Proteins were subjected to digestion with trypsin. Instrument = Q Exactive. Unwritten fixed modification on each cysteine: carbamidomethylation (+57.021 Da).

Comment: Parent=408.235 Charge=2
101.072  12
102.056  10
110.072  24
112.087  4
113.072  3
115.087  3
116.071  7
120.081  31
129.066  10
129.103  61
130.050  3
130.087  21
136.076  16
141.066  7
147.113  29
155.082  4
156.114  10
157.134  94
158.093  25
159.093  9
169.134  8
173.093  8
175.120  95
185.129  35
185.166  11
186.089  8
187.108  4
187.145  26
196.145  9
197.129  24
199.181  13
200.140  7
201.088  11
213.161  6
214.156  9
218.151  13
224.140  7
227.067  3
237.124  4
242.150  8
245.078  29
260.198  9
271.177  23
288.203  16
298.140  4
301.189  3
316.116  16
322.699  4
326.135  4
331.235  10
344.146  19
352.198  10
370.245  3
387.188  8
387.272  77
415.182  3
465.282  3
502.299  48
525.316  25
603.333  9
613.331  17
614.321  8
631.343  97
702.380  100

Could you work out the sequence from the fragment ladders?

A neutral mass of 814.455 Da follows from the precursor at m/z 408.235 with charge 2+.

Reading from the C-terminal end, the y series starts at water plus a proton (19.018):
y1 175.120: +156.102 = R
y2 288.203: +113.083 = L/I
y3 387.272: +99.069 = V
y4 502.299: +115.027 = D
y5 631.343: +129.044 = E
y6 702.380: +71.037 = A
End of the y ladder to MH+: 113.08 = L/I

The match is LAEDVLR (calculated mass 814.455 Da). The steps do not tell L from I, so the letters chosen there are not shown by the ladders.

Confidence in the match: 0.99
Peak assignments: {"y1+": 175.120, "y2+": 288.203, "y3+": 387.272, "y4+": 502.299, "y5+": 631.343, "y6+": 702.380, "b2+": 185.129, "y1-NH3+": 158.093, "y2-NH3+": 271.177, "y3-NH3+": 370.245, "y5-H2O+": 613.331, "y5-NH3+": 614.321, "a2+": 157.134, "AE-CO internal": 173.093, "VL-CO internal": 185.166, "AE internal": 201.088, "VL internal": 213.161, "ED-H2O internal": 227.067, "ED internal": 245.078, "AED internal": 316.116, "EDV-H2O internal": 326.135, "EDV internal": 344.146, "AEDV internal": 415.182, "Imm-E": 102.056, "Imm-R-NH3": 112.087}